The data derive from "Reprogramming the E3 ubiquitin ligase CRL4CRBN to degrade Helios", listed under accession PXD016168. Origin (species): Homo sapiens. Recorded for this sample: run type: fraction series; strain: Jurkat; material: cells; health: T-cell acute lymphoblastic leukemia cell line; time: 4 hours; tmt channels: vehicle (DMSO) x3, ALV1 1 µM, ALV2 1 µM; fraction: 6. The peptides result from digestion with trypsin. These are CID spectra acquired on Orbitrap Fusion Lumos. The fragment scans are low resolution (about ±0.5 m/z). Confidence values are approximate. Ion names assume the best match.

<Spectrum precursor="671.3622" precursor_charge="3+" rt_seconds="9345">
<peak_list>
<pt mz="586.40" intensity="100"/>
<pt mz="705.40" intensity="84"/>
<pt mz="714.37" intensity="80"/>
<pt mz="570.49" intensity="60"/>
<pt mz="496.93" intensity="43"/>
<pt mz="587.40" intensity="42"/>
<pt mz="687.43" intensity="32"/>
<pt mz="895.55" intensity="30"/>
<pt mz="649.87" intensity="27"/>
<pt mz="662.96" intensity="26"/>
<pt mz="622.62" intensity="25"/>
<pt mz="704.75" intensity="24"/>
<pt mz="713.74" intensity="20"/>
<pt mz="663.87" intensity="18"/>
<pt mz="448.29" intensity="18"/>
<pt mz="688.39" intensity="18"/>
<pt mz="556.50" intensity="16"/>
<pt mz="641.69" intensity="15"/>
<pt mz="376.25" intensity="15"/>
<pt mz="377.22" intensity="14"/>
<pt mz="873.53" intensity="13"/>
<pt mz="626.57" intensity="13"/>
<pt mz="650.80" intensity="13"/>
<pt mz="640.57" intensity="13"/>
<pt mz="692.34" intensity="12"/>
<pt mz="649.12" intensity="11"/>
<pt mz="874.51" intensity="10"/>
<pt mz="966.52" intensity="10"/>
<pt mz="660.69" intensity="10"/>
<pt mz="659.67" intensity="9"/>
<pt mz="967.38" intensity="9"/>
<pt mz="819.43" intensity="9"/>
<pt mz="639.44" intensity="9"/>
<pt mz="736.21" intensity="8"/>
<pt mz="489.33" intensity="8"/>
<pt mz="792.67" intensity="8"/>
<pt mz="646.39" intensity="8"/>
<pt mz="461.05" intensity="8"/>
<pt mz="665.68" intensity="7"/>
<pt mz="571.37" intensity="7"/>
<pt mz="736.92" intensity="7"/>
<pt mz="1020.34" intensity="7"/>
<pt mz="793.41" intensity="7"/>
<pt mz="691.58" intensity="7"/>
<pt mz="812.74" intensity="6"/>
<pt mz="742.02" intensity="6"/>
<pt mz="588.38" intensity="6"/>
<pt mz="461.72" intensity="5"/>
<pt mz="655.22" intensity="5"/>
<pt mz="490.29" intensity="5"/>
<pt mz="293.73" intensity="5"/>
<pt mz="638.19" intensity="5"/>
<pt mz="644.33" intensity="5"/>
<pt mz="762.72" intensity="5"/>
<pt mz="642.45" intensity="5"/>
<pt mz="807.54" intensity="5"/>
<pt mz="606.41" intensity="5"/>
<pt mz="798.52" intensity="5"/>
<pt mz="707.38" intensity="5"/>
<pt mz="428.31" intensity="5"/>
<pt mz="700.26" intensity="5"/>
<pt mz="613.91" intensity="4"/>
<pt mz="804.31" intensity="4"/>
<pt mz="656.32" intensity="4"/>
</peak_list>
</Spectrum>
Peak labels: y1 (376.25); y2 (489.33); y3 (586.40); y3++ (293.73); y4 (687.43); y5 (873.53); y10++ (736.92); b3 (655.22); b6++ (496.93); b7++ (570.49); b9++ (713.74); y3 iso1 (587.40); y4 iso1 (688.39)
First choice: [TMT6plex]-FYDHEAFWTPLK[TMT6plex], very strong, 99%
Modified residues: a TMT 6/10/11-plex tag on the N-terminus and a TMT 6/10/11-plex tag on K12 | Bond coverage: 8 of 11 | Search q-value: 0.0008 | From protein: C2 domain-containing protein 3 (C2CD3, Q4AC94) | Residues: 1441-1452 | Organism: Homo sapiens | Stretches of unproven order: F1-Y2, H4-A6